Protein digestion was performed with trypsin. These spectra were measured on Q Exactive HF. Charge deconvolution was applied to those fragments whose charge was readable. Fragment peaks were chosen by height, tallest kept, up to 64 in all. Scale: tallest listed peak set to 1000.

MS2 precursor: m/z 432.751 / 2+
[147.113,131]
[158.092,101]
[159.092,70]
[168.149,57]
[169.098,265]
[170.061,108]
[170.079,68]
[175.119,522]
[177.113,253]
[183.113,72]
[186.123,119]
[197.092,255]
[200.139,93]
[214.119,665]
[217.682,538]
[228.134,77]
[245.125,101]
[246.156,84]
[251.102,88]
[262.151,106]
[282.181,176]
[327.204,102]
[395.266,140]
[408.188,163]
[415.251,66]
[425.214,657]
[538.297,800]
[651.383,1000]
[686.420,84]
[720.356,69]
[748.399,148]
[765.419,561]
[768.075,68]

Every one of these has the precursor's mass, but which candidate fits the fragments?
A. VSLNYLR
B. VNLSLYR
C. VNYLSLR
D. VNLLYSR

D, sequence VNLLYSR. Matched b and y ions stand at 2 for A, 6 for B, 4 for C and 8 for D.

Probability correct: 99%
Peak labels: 175.119: y1, 262.151: y2, 425.214: y3, 538.297: y4, 651.383: y5, 765.419: y6, 214.119: b2, 327.204: b3, 158.092: y1-17, 245.125: y2-17, 408.188: y3-17, 748.399: y6-17, 197.092: b2-17, 186.123: a2, 200.139: int(NL-28), 228.134: int(NL), 251.102: int(YS)